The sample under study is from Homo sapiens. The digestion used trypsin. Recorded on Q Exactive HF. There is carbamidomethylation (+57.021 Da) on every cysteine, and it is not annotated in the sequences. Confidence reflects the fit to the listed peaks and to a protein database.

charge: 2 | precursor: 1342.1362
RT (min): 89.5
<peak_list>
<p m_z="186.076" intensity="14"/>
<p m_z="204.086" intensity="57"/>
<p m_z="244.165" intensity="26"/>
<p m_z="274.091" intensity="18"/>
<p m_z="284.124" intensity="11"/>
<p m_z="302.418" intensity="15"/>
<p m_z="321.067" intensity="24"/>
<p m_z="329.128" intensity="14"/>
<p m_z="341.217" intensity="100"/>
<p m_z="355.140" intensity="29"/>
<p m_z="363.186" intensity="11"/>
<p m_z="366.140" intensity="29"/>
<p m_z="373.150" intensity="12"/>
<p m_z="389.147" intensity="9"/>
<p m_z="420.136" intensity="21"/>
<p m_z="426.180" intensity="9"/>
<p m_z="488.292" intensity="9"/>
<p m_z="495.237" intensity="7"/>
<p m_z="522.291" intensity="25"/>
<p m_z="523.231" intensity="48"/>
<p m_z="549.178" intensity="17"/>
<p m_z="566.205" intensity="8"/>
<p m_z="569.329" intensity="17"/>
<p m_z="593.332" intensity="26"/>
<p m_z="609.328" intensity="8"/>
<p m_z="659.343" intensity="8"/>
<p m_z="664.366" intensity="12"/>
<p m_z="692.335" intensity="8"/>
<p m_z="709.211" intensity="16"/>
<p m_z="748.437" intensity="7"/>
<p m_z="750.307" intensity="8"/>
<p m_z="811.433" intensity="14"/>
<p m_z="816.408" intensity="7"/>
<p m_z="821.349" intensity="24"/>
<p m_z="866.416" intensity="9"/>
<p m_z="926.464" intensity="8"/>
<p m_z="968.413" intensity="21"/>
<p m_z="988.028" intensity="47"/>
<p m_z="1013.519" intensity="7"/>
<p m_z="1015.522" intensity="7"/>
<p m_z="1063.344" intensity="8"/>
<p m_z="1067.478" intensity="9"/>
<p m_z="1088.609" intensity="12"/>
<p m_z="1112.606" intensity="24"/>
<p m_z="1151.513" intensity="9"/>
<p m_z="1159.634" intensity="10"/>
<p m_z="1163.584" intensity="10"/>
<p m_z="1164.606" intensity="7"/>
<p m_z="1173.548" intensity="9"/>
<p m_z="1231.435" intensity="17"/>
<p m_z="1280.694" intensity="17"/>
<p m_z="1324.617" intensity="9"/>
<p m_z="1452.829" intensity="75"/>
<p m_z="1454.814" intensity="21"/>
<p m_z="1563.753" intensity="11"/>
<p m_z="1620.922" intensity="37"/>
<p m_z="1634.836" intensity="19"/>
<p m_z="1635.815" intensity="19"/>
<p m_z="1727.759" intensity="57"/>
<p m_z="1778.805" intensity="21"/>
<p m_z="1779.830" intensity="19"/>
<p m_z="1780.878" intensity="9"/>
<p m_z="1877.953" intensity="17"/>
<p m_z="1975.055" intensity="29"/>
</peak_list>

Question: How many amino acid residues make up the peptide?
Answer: 24 amino acid residues.

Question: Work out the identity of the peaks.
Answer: 244.165 y2 +PK; 341.217 y3 +P; 488.292 y4 +F; 748.437 y6 +FL; 1088.609 y10; 1159.634 y11 +A; 1452.829 y14 +PPV; 1620.922 y16 +PA; 1975.055 y19 +PPC; 988.028 y19++; 321.067 b2 +CC; 420.136 b3 +V; 549.178 b4 +E; 709.211 b5 +C; 1063.344 b8 +PPC; 1231.435 b10 +PA; 329.128 internal CPA; 355.140 internal CPP; 389.147 internal CVE; 426.180 internal PCPA; 523.231 internal PPCPA

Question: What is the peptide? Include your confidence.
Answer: CCVECPPCPAPPVAGPSVFLFPPK 99%

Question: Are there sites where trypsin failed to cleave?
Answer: Zero.

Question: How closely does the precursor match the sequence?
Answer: Error +4.2 ppm vs. calculated m/z 1342.1306.

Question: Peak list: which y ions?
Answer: y2, y3, y4, y6, y10, y11, y14, y16 and y19.

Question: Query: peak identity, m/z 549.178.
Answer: At m/z 549.178: b4, corresponding to the first 4 residues (CCVE), charge 1+.